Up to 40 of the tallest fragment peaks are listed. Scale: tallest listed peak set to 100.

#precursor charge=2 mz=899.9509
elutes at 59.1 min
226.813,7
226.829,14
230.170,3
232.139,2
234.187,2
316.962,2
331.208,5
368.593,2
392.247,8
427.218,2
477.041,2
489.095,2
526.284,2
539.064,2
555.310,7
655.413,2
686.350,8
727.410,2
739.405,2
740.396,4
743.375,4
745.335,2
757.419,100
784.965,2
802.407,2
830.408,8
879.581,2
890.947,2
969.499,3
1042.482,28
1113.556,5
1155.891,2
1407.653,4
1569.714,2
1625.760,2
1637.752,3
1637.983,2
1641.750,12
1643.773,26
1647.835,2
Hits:
#1 [TMTpro]-SYMGSPDPSLEVGR: secure, 99%
Modifications: a TMTpro tag on the N-terminus; Theoretical neutral mass: 1797.8892 Da; Intensity explained: 67%; Bond coverage: 8 of 13; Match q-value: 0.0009; Source protein: Uncharacterized protein (Bd0173, Q6MRB7); Residues: 543-556; Protein's organism: Bdellovibrio bacteriovorus; Precursor neutral mass: 1797.887 Da
Peak labels: y2 232.139, y3 331.208, b1 392.247, int. PSLE 427.218, int. PSLEV 526.284, b2 555.310, b3 686.350, y7-H2O 739.405, y7-NH3 740.396, b4 743.375, y7 757.419, a5 802.407, b5 830.408, prec-H2O++ 890.947, y9 969.499, b7 1042.482, y11 1113.556, y13 1407.653

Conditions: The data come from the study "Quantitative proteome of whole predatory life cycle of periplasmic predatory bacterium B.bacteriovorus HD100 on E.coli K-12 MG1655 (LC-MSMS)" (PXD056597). The sample analysed here came from Bdellovibrio bacteriovorus HD100. Experimental condition: strain: HD100 and K-12 MG1655; material: cell pellet; genotype: wild type; medium: Ca/HEPES buffer. Proteins were cut into peptides with trypsin. Instrument used: Orbitrap Fusion Lumos.